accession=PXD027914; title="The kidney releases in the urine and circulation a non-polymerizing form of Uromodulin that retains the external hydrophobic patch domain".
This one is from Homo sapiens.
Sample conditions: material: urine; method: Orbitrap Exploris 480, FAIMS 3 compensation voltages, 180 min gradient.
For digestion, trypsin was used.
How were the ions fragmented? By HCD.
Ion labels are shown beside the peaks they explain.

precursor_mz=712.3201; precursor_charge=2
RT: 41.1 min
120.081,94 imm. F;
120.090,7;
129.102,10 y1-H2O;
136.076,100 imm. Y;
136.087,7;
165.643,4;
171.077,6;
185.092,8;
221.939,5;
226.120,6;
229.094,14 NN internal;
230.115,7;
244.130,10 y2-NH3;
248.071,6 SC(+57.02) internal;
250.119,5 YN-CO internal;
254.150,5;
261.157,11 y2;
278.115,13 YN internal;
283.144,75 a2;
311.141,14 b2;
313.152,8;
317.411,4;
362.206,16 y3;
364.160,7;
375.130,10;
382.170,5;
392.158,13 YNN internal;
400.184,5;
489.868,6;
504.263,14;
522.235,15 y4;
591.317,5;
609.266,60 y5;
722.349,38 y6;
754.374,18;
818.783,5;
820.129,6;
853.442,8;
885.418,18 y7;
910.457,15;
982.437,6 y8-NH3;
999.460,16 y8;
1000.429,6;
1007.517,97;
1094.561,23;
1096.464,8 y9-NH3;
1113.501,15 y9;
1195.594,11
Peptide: FYNNYISC(+57.02)TNK, 0.99
Molecular formula: C63H90N16O20S; Matched intensity: 64%; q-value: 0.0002; Protein: Dipeptidase 1 (DPEP1, P16444); Location: 267-277; Precursor neutral mass: 1422.626 Da; Termini: one end was not made by the enzyme